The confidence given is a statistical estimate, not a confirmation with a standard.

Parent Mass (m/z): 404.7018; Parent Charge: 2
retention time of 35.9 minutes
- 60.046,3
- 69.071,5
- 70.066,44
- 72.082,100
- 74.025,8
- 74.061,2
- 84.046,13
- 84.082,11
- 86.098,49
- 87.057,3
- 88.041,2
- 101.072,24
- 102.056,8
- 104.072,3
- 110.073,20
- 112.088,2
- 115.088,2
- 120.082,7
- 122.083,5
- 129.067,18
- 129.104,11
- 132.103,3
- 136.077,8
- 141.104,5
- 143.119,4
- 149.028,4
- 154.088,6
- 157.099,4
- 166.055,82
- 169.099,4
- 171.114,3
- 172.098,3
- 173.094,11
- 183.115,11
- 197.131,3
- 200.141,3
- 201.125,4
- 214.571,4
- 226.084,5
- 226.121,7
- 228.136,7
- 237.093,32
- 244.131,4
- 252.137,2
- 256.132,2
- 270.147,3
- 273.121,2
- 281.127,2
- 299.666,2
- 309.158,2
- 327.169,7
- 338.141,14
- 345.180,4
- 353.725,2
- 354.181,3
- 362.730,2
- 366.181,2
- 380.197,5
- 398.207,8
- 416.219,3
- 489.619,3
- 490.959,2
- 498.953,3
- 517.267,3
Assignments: {"y1": 166.055, "y2": 237.093, "y3": 338.141, "b2": 129.067, "b3": 228.136, "y1-CH4SO": 102.056, "y2-CH4SO": 173.094, "y6-CH4SO": 517.267, "b5-H2O": 354.181, "a2": 101.072, "a3": 200.141, "int VG-CO": 129.104, "int AV-CO": 143.119, "int VG": 157.099, "int AV": 171.114, "int VT-H2O": 183.115, "int VT": 201.125, "int VGS-H2O": 226.121, "int VGS": 244.131, "int GSVT": 345.180, "immonium S": 60.046, "immonium V": 72.082, "immonium T": 74.061}
Match: GAVGSVTAM[Oxidation]
Estimated confidence: 99%
PTMs: oxidation on M9 | Precursor mass error: +11.6 ppm | Matched intensity: 57% | Cleavages seen: 5 of 8 | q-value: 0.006 | Protein: Peroxisomal membrane protein PMP34 (SLC25A17, O43808) | Protein positions: 16-24 | Taxon: Homo sapiens | Measured neutral mass: 807.389 Da | Order not shown by the fragments: G1-A2, G4-V6

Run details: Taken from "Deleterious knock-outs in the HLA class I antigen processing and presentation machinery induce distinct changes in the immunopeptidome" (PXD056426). Organism(s): Homo sapiens. HLA-I complexes immunoprecipitated with cross-linked W6/32 antibody from 10^8 cells, C18 desalting, iRT spike-in; Easy-nLC 1200 with 450 mm C18 column, 120 min gradient, Q Exactive HF-X, DDA Top20 and DIA. Recorded for this sample: strain: HAP1; material: cultured cells; extract: HLA class I immunopeptides (W6/32 immunoprecipitation). The peptides were measured without protease digestion. Fragmentation | HCD.